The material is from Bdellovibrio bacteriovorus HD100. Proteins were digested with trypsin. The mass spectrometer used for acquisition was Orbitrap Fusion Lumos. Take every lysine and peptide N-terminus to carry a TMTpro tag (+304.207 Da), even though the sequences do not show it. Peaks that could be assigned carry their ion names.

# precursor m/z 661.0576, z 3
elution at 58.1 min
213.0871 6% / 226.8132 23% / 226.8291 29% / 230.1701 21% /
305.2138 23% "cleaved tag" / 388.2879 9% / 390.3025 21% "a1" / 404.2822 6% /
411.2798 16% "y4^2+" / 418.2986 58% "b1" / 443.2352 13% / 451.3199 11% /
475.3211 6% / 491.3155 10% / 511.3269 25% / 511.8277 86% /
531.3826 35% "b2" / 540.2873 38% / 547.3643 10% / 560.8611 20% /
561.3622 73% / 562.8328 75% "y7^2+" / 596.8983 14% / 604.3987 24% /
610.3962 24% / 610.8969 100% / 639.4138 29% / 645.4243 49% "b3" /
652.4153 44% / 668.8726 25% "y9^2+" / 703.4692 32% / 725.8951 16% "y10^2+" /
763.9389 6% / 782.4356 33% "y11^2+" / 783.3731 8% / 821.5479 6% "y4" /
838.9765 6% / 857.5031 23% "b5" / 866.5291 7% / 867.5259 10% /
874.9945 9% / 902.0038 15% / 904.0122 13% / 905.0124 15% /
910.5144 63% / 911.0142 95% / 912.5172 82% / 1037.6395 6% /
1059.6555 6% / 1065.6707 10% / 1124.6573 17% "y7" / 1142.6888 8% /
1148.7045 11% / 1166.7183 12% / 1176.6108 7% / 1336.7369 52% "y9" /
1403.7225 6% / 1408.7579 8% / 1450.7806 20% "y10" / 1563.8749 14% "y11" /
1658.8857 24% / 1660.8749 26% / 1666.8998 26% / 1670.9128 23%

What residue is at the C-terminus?
Arginine, written R.

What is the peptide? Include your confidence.
  ILNPDSSETLKR [99%]

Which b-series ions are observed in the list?
b1, b2, b3 and b5.

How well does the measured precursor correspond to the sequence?
The mass error is +0.4 ppm, as the calculated m/z is 661.0573.

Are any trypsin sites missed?
Yes, 1: after K11.

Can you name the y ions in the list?
y4, y7, y9, y10 and y11.